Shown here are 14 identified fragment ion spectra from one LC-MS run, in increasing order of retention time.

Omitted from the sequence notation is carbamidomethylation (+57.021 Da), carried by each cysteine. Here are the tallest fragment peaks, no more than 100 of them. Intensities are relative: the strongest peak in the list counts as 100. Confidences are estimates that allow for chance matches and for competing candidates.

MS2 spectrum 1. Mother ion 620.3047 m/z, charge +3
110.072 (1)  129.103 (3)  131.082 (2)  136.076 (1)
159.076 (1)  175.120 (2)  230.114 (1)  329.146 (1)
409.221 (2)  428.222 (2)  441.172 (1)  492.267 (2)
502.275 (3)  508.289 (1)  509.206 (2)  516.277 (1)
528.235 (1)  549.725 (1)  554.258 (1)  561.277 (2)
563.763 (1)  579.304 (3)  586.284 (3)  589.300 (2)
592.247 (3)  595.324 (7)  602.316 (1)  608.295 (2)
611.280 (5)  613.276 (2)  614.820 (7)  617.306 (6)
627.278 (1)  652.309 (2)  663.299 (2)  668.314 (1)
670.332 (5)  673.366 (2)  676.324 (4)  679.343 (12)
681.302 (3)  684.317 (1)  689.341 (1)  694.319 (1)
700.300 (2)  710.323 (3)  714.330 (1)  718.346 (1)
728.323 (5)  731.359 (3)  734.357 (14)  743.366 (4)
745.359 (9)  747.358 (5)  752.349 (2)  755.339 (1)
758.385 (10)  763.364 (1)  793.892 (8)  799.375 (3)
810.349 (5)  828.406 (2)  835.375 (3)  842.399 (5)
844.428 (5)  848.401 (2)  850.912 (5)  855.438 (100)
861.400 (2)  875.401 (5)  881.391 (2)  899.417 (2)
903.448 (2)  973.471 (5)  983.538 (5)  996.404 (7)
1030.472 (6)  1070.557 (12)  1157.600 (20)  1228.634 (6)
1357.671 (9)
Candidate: SANTQEASSKPYSVAYR
Match confidence: firm, 99%
Also possible: none in contention
Mods: none
Error: +3.5 ppm
Explained intensity: 63%
Order not shown by the fragments: S1-A2, A15-Y16
Ion assignments:
131.082 → a(2)
136.076 → Y immonium
159.076 → b(2)
175.120 → y(1)
230.114 → internal TQ
329.146 → internal QEA
409.221 → y(3)
428.222 → y(7)++
492.267 → y(8)++
508.289 → y(4)
579.304 → y(10)++
595.324 → y(5)
614.820 → y(11)++
670.332 → y(12)-H2O++
679.343 → y(12)++
734.357 → y(13)-H2O++
743.366 → y(13)++
752.349 → b(15)-H2O++
758.385 → y(6)
793.892 → y(14)++
842.399 → y(15)-NH3++
850.912 → y(15)++
855.438 → y(7)
983.538 → y(8)
1070.557 → y(9)
1157.600 → y(10)
1228.634 → y(11)
1357.671 → y(12)

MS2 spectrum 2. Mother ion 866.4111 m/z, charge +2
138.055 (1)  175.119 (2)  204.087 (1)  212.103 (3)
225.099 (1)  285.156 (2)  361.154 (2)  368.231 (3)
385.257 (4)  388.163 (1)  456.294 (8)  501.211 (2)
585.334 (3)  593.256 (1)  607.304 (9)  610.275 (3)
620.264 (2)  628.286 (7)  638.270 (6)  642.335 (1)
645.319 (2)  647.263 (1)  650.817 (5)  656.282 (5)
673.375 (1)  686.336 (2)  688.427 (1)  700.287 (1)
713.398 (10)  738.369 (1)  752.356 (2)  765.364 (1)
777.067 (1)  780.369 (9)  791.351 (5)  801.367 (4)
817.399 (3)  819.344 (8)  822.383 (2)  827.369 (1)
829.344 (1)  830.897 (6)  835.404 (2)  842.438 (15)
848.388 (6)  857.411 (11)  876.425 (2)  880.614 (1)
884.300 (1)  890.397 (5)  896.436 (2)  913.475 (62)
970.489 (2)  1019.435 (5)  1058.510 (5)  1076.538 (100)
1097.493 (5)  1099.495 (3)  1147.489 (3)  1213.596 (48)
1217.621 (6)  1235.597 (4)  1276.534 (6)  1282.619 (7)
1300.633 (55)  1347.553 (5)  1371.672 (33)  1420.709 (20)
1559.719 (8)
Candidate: ATGMASHYAEQEAPLR
Match confidence: firm, 99%
Also possible: none in contention
Mods: none
Error: +1.7 ppm
Explained intensity: 85%
Order not shown by the fragments: G3-M4, P14-L15
Ion assignments:
175.119 → y(1)
212.103 → b(3)-H2O
225.099 → internal SH
361.154 → b(4)
368.231 → y(3)-NH3
385.257 → y(3)
388.163 → internal SHY
456.294 → y(4)
501.211 → b(6)-H2O
585.334 → y(5)
607.304 → y(10)++
628.286 → a(7)
638.270 → b(7)-H2O
650.817 → y(11)++
656.282 → b(7)
686.336 → y(12)++
713.398 → y(6)
780.369 → y(14)++
791.351 → a(8)
819.344 → b(8)
822.383 → y(15)-NH3++
830.897 → y(15)++
842.438 → y(7)
857.411 → precursor-H2O++
890.397 → b(9)
896.436 → y(8)-NH3
913.475 → y(8)
1019.435 → b(10)
1058.510 → y(9)-H2O
1076.538 → y(9)
1147.489 → b(11)
1213.596 → y(10)
1276.534 → b(12)
1282.619 → y(11)-H2O
1300.633 → y(11)
1347.553 → b(13)
1371.672 → y(12)
1559.719 → y(14)

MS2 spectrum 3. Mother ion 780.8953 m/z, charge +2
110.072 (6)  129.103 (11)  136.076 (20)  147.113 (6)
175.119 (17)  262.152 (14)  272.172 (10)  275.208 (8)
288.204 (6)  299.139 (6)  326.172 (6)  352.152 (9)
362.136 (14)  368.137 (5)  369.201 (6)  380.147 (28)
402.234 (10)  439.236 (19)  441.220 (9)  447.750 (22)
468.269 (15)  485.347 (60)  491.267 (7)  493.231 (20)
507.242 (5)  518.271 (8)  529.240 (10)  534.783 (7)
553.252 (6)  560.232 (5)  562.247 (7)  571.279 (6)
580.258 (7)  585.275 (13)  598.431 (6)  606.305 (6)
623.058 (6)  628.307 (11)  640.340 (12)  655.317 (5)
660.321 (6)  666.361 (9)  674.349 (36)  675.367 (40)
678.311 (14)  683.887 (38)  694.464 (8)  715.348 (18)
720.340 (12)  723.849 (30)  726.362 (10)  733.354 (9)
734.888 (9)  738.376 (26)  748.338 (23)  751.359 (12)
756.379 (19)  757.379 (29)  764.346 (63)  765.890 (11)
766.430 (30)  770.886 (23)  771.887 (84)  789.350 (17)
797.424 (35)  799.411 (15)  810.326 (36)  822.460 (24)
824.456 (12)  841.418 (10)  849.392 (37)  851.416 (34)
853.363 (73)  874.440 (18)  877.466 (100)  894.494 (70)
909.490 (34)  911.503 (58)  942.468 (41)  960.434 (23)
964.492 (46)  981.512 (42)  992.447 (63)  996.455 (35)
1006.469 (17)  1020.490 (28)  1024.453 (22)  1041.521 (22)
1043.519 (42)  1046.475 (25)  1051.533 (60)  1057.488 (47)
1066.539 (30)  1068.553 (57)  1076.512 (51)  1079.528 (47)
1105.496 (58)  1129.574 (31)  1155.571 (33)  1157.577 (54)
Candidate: (+42.01)-SSYLSSPPSQGRPR
Match confidence: firm, 99%
Also possible: none in contention
Mods: acetylation on the N-terminus
Error: +4.4 ppm
Explained intensity: 29%
Order not shown by the fragments: S1-Y3, P8-R12
Ion assignments:
136.076 → Y immonium
175.119 → y(1)
272.172 → y(2)
352.152 → a(3)
362.136 → b(3)-H2O
380.147 → b(3)
439.236 → y(8)-NH3++
447.750 → y(8)++
468.269 → y(4)-NH3
491.267 → y(9)++
493.231 → b(4)
534.783 → y(10)++
562.247 → b(5)-H2O
580.258 → b(5)
764.346 → b(7)
771.887 → precursor-H2O++
877.466 → y(8)-NH3
894.494 → y(8)
964.492 → y(9)-NH3
981.512 → y(9)
1051.533 → y(10)-NH3
1068.553 → y(10)

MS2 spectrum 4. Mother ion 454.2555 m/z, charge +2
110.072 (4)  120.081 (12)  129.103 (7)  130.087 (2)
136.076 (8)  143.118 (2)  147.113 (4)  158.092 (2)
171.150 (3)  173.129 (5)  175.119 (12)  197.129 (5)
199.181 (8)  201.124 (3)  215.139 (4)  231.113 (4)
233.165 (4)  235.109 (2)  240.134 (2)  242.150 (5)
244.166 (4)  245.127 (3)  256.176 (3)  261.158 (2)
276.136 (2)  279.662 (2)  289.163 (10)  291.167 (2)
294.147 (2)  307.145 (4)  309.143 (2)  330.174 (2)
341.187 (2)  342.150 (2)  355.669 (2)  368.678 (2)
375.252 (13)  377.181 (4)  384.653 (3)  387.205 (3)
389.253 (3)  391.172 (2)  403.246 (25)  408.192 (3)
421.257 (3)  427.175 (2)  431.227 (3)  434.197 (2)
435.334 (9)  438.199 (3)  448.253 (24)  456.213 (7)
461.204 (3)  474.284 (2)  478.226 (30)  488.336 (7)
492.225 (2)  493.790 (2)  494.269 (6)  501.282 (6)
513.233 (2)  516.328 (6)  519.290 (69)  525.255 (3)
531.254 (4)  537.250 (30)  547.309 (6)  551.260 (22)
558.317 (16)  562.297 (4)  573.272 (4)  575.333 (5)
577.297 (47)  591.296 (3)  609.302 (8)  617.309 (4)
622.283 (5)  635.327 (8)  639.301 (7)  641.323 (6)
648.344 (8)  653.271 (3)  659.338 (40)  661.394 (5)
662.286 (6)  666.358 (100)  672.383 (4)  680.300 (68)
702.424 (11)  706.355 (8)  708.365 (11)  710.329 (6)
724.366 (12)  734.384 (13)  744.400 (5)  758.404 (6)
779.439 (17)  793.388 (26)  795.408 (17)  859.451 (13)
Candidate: GALFASVSR
Match confidence: good, 85%
Also possible: another sequence or form (speculative, 15%)
Mods: none
Error: +4.5 ppm
Explained intensity: 27%
Order not shown by the fragments: G1-A2, S6-S8
Ion assignments:
120.081 → F immonium
158.092 → y(1)-NH3
175.119 → y(1)
242.150 → b(3)
245.127 → y(2)-NH3
431.227 → y(4)-NH3
448.253 → y(4)
501.282 → y(5)-H2O
519.290 → y(5)
648.344 → y(6)-H2O
666.358 → y(6)
779.439 → y(7)
Further peaks fit a co-eluting peptide: VVGVFTVPDKDGK/3 at m/z 454.26, with y(1) 147.113, y(6) 659.338, b(7) 702.424, y(7) 758.404, y(8) 859.451

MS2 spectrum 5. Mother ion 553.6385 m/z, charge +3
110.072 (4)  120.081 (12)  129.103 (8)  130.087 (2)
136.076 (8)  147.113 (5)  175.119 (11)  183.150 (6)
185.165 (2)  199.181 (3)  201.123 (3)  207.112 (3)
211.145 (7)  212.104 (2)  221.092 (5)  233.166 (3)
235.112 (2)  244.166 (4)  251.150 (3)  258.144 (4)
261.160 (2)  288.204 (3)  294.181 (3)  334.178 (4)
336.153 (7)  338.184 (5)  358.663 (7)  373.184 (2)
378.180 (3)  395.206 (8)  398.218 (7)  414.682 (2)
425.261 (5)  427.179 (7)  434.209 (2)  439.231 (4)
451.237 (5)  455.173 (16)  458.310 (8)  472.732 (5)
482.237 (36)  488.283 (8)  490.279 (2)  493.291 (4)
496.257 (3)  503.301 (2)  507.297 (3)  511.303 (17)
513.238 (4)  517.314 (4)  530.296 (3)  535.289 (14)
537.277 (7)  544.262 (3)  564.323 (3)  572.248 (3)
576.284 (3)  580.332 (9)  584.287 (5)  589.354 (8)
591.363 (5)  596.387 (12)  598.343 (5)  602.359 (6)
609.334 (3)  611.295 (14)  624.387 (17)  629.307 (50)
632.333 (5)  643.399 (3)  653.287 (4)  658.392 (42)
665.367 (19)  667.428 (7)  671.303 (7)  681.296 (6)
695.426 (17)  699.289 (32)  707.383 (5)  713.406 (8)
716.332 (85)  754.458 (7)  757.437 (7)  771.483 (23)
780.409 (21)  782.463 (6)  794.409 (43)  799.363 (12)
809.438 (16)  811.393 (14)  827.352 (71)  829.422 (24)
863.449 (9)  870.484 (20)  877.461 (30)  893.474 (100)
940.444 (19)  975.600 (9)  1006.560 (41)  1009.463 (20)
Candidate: VRPGTIASPSWNVFK
Match confidence: good, 90%
Also possible: none in contention
Mods: none
Error: -0.2 ppm
Explained intensity: 14%
Order not shown by the fragments: V1-T5, S10-W11, N12-V13
Ion assignments:
120.081 → F immonium
129.103 → y(1)-H2O
130.087 → y(1)-NH3
147.113 → y(1)
294.181 → y(2)
439.231 → y(7)++
493.291 → b(5)-H2O
507.297 → y(4)
511.303 → b(5)
624.387 → b(6)
667.428 → a(7)
695.426 → b(7)
754.458 → a(8)
780.409 → y(6)
782.463 → b(8)
877.461 → y(7)

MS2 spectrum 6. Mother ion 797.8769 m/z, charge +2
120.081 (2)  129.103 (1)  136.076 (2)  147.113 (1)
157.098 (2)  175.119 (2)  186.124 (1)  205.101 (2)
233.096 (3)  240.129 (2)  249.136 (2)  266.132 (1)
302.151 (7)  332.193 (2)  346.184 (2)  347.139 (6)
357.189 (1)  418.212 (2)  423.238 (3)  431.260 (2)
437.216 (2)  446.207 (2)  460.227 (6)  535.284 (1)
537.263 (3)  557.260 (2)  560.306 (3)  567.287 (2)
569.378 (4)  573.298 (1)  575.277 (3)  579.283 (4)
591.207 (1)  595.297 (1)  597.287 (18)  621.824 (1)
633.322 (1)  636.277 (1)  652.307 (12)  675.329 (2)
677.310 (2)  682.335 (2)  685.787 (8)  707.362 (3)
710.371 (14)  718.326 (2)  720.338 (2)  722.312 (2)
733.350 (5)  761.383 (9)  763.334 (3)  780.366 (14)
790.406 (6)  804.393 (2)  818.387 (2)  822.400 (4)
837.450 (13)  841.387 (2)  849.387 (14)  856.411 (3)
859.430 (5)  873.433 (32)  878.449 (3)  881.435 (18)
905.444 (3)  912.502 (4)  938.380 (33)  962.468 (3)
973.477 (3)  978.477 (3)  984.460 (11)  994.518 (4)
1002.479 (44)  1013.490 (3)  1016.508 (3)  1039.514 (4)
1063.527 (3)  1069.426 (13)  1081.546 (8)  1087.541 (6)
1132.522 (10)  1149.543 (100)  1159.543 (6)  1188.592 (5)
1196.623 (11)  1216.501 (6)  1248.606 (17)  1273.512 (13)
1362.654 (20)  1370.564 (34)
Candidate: TMNVFEYIHNGGGR
Match confidence: firm, 99%
Also possible: none in contention
Mods: none
Error: +2.2 ppm
Explained intensity: 46%
Order not shown by the fragments: T1-M2
Ion assignments:
120.081 → F immonium
136.076 → Y immonium
175.119 → y(1)
205.101 → a(2)
233.096 → b(2)
346.184 → y(4)
347.139 → b(3)
418.212 → a(4)
437.216 → y(8)++
446.207 → b(4)
460.227 → y(5)
575.277 → y(10)++
597.287 → y(6)
710.371 → y(7)
722.312 → b(6)
856.411 → y(8)-NH3
873.433 → y(8)
984.460 → y(9)-H2O
1002.479 → y(9)
1132.522 → y(10)-NH3
1149.543 → y(10)
1248.606 → y(11)
1362.654 → y(12)

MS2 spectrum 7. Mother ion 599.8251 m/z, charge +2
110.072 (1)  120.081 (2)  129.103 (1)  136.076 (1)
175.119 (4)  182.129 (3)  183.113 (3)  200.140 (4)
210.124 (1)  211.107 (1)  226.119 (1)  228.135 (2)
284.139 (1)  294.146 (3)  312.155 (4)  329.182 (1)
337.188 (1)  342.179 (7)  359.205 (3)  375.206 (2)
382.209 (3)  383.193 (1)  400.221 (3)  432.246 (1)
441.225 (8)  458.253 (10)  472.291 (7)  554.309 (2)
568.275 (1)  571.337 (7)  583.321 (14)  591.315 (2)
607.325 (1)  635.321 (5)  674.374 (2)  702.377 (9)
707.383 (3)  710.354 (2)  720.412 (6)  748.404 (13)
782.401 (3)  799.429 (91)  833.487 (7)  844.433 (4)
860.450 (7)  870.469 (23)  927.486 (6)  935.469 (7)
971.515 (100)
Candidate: QVTAHCITLR
Match confidence: good, 90%
Also possible: none in contention
Mods: only the fixed ones
Error: +5.7 ppm
Explained intensity: 62%
Order not shown by the fragments: Q1-V2, H5-L9
Ion assignments:
110.072 → H immonium
175.119 → y(1)
200.140 → a(2)
210.124 → b(2)-H2O
211.107 → b(2)-NH3
228.135 → b(2)
312.155 → b(3)-NH3
329.182 → b(3)
382.209 → b(4)-H2O
383.193 → b(4)-NH3
400.221 → b(4)
591.315 → precursor-NH3++
782.401 → y(6)-NH3
799.429 → y(6)
870.469 → y(7)
971.515 → y(8)

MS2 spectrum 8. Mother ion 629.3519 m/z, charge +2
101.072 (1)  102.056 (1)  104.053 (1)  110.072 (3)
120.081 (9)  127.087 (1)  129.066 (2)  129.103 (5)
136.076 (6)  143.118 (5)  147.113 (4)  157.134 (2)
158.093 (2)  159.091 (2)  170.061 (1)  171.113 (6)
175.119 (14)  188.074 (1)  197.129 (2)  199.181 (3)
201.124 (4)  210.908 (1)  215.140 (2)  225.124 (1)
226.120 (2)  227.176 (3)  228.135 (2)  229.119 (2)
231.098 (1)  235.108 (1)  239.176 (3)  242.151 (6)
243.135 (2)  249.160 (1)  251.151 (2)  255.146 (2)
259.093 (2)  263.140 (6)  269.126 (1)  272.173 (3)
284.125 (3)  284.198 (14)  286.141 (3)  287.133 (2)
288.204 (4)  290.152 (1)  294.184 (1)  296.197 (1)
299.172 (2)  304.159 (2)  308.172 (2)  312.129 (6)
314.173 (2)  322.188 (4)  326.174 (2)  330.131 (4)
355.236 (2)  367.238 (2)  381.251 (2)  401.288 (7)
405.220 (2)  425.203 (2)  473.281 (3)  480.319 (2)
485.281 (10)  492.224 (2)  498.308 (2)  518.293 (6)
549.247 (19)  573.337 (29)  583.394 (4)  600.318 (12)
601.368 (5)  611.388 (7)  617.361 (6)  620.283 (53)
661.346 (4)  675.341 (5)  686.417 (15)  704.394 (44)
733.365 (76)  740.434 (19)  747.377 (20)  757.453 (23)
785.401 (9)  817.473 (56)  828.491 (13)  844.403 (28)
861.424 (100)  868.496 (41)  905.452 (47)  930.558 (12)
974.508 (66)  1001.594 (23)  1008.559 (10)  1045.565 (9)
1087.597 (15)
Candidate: GLLLQLAGGMER
Match confidence: firm, 99%
Also possible: none in contention
Mods: none
Error: -1.5 ppm
Explained intensity: 43%
Order not shown by the fragments: G1-L2, G9-M10
Ion assignments:
101.072 → Q immonium
102.056 → E immonium
104.053 → M immonium
129.066 → internal AG
143.118 → a(2)
158.093 → y(1)-NH3
171.113 → b(2)
175.119 → y(1)
199.181 → internal LL-CO
227.176 → internal LL
242.151 → internal LQ
284.198 → b(3)
287.133 → y(2)-NH3
299.172 → internal LAGG
304.159 → y(2)
355.236 → internal LLQ
492.224 → y(4)
549.247 → y(5)
620.283 → y(6)
733.365 → y(7)
844.403 → y(8)-NH3
861.424 → y(8)
974.508 → y(9)
1087.597 → y(10)

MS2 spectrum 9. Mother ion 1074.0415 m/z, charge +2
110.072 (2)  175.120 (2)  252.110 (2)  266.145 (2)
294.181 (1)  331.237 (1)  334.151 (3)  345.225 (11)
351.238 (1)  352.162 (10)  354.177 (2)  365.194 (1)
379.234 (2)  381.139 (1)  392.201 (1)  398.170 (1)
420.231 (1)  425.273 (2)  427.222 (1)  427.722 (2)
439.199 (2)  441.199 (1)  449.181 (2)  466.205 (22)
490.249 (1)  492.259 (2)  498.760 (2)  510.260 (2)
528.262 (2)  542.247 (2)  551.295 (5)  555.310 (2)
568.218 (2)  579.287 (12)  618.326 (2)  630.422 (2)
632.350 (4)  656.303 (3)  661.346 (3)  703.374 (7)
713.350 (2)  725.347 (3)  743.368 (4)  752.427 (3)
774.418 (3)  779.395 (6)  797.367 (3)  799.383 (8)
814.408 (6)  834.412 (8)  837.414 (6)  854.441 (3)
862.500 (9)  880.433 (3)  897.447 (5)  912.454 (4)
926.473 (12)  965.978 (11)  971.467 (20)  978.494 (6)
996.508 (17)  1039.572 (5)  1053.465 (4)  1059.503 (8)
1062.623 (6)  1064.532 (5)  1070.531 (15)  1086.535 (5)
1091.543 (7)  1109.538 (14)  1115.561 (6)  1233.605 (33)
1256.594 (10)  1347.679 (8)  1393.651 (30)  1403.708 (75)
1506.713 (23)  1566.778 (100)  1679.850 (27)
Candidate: TDPITIIHFNDVYNIESR
Match confidence: good, 90%
Also possible: none in contention
Mods: none
Error: -0.5 ppm
Explained intensity: 13%
Order not shown by the fragments: T1-I4, N10-Y13, N14-S17
Ion assignments:
110.072 → H immonium
175.120 → y(1)
427.222 → b(4)
510.260 → b(5)-H2O
528.262 → b(5)
618.326 → y(5)
1109.538 → y(9)
1256.594 → y(10)
1393.651 → y(11)
1506.713 → y(12)
Further peaks fit a co-eluting peptide: DVHNIYGLYVHMATADGLR/2 at m/z 1073.03, with y(3) 345.225, b(3) 352.162, b(4) 466.205, b(5) 579.287, y(7) 703.374, y(8) 834.412, y(11) 1233.605, y(13) 1403.708, y(14) 1566.778

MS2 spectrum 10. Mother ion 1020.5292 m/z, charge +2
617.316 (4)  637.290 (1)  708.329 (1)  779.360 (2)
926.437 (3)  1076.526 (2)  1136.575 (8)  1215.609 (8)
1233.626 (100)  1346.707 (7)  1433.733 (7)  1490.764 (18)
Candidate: YVSSLGSLPPLFAASSSGGSR
Match confidence: good, 90%
Also possible: none in contention
Mods: none
Error: +5.6 ppm
Explained intensity: 99%
Order not shown by the fragments: Y1-G6, P10-L11, S16-R21
Ion assignments:
617.316 → y(13)++
637.290 → y(7)
708.329 → y(8)
779.360 → y(9)
926.437 → y(10)
1136.575 → y(12)
1215.609 → y(13)-H2O
1233.626 → y(13)
1346.707 → y(14)
1433.733 → y(15)
1490.764 → b(15)

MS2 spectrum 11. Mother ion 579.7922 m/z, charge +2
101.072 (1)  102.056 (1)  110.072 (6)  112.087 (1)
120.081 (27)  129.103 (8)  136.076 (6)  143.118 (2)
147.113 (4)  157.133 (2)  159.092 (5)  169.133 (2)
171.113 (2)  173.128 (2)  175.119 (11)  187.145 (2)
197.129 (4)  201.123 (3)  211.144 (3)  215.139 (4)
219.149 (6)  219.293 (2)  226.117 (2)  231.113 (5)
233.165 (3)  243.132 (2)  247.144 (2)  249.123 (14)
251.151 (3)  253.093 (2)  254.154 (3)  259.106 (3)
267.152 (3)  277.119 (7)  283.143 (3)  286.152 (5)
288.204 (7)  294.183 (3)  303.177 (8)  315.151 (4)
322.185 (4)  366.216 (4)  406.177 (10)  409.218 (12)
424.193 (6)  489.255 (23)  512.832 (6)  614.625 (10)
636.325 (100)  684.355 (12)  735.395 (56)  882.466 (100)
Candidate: EFFVFWQR
Match confidence: firm, 99%
Also possible: none in contention
Mods: none
Error: +3.5 ppm
Explained intensity: 73%
Order not shown by the fragments: E1-F2
Ion assignments:
101.072 → Q immonium
102.056 → a(1)
112.087 → R-NH3 immonium
120.081 → F immonium
159.092 → W immonium
175.119 → y(1)
219.149 → internal FV-CO
247.144 → internal FV
249.123 → a(2)
259.106 → b(2)-H2O
277.119 → b(2)
286.152 → y(2)-NH3
303.177 → y(2)
406.177 → b(3)-H2O
424.193 → b(3)
489.255 → y(3)
636.325 → y(4)
735.395 → y(5)
882.466 → y(6)

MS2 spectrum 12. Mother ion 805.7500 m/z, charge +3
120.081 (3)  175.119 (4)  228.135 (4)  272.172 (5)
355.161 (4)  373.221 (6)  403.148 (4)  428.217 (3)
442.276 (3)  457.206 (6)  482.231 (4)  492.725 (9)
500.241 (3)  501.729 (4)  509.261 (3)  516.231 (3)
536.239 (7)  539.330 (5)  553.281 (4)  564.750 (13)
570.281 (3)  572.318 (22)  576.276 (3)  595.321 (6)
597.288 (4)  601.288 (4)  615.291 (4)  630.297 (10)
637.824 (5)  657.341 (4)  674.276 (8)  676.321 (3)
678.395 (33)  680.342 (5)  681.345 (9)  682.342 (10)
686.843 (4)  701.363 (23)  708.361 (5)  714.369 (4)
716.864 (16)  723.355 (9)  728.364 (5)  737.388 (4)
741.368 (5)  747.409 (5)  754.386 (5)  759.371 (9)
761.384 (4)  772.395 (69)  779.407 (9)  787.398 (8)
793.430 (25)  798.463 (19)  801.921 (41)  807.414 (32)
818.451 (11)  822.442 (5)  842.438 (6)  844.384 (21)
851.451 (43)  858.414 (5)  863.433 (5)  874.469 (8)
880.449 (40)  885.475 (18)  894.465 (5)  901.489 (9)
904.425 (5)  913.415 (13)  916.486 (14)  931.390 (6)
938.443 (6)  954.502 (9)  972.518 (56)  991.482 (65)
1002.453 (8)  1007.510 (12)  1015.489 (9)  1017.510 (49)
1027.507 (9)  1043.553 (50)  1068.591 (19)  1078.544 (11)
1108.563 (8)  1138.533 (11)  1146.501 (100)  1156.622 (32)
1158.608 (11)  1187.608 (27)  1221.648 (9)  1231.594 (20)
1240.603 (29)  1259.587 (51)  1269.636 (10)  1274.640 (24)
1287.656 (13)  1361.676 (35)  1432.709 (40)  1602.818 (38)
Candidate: REGSEDVASASGLLASLAEGAATPR
Match confidence: good, 90%
Also possible: none in contention
Mods: none
Error: +10.1 ppm
Explained intensity: 38%
Order not shown by the fragments: R1-D6, V7-A8, S9-A10, S11-G12, G20-A22
Ion assignments:
175.119 → y(1)
272.172 → y(2)
373.221 → y(3)
403.148 → internal EGSE
457.206 → b(9)-H2O++
492.725 → b(10)-H2O++
501.729 → b(10)++
536.239 → b(11)-H2O++
564.750 → b(12)-H2O++
572.318 → y(6)
630.297 → b(13)++
674.276 → b(6)
686.843 → b(14)++
701.363 → y(7)
754.386 → y(8)-H2O
772.395 → y(8)
844.384 → b(8)
885.475 → y(9)
913.415 → b(9)-H2O
954.502 → y(10)-H2O
972.518 → y(10)
1002.453 → b(10)
1043.553 → y(11)
1146.501 → b(12)
1156.622 → y(12)
1231.594 → a(13)
1259.587 → b(13)

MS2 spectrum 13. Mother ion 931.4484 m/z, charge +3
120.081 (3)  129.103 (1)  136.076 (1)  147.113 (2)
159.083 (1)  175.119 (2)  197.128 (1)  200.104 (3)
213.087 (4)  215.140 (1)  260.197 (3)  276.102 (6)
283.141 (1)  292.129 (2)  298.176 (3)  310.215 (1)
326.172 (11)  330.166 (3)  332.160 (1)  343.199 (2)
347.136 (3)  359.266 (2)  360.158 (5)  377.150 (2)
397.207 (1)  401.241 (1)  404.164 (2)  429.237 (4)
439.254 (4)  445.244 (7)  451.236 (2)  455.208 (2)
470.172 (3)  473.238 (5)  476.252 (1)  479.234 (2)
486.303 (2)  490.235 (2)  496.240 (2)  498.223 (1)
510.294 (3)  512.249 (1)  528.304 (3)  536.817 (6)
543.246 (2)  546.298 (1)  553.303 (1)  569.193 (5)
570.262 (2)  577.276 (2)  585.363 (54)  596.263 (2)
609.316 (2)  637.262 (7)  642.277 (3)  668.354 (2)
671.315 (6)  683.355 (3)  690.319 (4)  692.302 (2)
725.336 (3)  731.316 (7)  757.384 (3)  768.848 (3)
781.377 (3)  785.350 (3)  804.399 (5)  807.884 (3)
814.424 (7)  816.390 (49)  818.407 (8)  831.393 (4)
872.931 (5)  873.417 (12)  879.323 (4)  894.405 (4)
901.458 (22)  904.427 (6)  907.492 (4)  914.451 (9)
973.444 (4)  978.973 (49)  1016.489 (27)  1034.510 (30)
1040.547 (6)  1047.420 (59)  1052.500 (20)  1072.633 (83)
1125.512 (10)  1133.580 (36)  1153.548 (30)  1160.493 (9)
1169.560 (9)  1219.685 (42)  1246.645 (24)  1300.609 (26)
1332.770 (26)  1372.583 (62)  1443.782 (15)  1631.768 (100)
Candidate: AQM(+15.99)QTLFPDIPAYFHDSGGDPEVIK
Match confidence: firm, 99%
Also possible: none in contention
Mods: oxidation on M3
Error: +2.5 ppm
Explained intensity: 46%
Order not shown by the fragments: A1-Q2, Q4-L6, P8-D9, P11-Y13, G18-D20, P21-E22
Ion assignments:
120.081 → F immonium
129.103 → y(1)-H2O
136.076 → Y immonium
147.113 → y(1)
197.128 → internal TL-H2O
200.104 → b(2)
213.087 → internal PD
215.140 → internal TL
260.197 → y(2)
276.102 → internal QM(+15.99)
283.141 → b(3)-CH4SO
326.172 → internal PDI
332.160 → internal PAY
343.199 → internal QTL
347.136 → b(3)
359.266 → y(3)
360.158 → internal FPD
377.150 → internal M(+15.99)QT
397.207 → internal DIPA
439.254 → internal PEVI
445.244 → internal IPAY
451.236 → y(9)++
473.238 → internal LFPD
490.235 → internal M(+15.99)QTL
512.249 → b(5)-CH4SO
577.276 → y(11)++
585.363 → y(5)
671.315 → b(6)-H2O
683.355 → y(6)-NH3
731.316 → internal PAYFHD
807.884 → y(15)-NH3++
814.424 → y(8)
816.390 → y(15)++
872.931 → y(16)++
901.458 → y(9)
978.973 → y(18)++
1016.489 → y(10)
1052.500 → y(19)++
1153.548 → y(11)
1300.609 → y(12)
1631.768 → y(15)

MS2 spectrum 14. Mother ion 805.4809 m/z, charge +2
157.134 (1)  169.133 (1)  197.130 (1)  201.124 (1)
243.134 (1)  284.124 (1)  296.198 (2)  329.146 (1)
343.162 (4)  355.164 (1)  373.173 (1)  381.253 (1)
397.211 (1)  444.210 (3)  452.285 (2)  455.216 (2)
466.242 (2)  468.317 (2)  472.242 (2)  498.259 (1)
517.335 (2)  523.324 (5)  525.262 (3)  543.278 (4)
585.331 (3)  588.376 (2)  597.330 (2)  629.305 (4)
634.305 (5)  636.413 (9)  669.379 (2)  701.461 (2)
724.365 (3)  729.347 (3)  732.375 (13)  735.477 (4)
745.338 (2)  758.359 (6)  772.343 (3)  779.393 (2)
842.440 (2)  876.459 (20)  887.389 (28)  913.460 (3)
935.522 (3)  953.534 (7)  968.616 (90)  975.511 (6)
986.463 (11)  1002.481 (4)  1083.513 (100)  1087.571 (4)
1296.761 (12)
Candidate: VTLNDVPAVLAALVSK
Match confidence: good, 90%
Also possible: none in contention
Mods: none
Error: +1.4 ppm
Explained intensity: 34%
Order not shown by the fragments: V1-T2, N4-D5, P7-V9, A12-K16
Ion assignments:
201.124 → b(2)
296.198 → b(3)-H2O
329.146 → internal NDV
343.162 → internal LND
381.253 → internal PAVL
444.210 → internal TLND
452.285 → internal PAVLA
517.335 → y(5)
523.324 → internal PAVLAA
525.262 → b(5)-H2O
543.278 → b(5)
588.376 → y(6)
701.461 → y(7)
968.616 → y(10)
1296.761 → y(13)

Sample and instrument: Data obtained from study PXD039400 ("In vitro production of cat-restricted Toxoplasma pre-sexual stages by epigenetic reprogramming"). Organisms in this study: Homo sapiens and Toxoplasma gondii RH. Experimental condition: strain: RH AP2XII-1 mAID / AP2XI-2 mAID; material: infected human foreskin fibroblast cells; genotype: AP2XII-1 and AP2XI-2 conditional double knockdown (auxin-inducible degron); treatment: indole-3-acetic acid (AP2 depletion); time: 48 h; medium: DMEM with 10% fetal bovine serum. For digestion, trypsin was used. Instrument: Q Exactive HF.